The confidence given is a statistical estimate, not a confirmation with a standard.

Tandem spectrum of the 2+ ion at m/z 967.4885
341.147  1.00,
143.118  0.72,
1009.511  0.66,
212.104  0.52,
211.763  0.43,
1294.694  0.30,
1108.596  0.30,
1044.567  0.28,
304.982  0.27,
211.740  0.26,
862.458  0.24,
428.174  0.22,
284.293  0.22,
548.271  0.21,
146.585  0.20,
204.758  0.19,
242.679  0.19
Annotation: {"y7": 862.46, "y8": 1009.51, "y9": 1108.60, "y11": 1294.69, "a2": 143.12, "internal EPN": 341.15}
Peptide matches:
* GIEPNESVVFDAILM[Oxidation]QR | 90%
Share of listed intensity explained: 52% | Bond coverage: 4 of 16 | Order not fixed by the main ion series: G1-E6, S7-V8, D11-R17

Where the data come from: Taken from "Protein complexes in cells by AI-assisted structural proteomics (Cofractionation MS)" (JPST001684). Origin (species): Bacillus subtilis subsp. subtilis str. 168. Proteins were cut into peptides with trypsin. Instrument of acquisition: Q Exactive.